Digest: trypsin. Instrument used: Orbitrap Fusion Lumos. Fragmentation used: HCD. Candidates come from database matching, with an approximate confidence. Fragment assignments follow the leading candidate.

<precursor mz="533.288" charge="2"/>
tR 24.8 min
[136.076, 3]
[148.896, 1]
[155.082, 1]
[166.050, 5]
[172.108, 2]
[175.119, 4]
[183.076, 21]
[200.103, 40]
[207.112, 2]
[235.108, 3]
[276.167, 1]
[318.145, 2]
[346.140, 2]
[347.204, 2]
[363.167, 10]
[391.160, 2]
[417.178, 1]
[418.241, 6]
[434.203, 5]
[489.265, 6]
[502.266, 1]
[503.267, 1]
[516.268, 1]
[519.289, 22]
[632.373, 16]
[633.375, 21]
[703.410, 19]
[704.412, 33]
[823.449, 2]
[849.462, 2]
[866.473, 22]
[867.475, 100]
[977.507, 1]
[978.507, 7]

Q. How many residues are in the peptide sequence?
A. 10 residues.

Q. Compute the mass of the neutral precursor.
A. The neutral mass is 1064.561 Da, from (m/z − 1.00728) × 2.

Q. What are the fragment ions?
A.
imm Y 136.076
a2 172.108
y1 175.119
b2-NH3 183.076
b2 200.103
internal-YA-CO 207.112
internal-YA 235.108
y2 276.167
b3-NH3 346.140
y3 347.204
b3 363.167
b4-NH3 417.178
y4 418.241
b4 434.203
y5-NH3 502.266
y5 519.289
y6 632.373
y7 703.410
y8 866.473
y9-NH3 977.507

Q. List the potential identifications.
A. AQYAITAATR
Confidence in the match: 99%

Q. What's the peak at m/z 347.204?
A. m/z 347.204 represents y3, namely the last 3 residues (ATR), charge 1+.

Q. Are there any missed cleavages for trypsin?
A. Zero.

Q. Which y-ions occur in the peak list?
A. y1, y2, y3, y4, y5, y6, y7 and y8.

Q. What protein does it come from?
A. Roadblock/LAMTOR2 domain-containing protein (NVIE_016030, A0A060HKV5, Nitrososphaera viennensis), residues 52 to 61.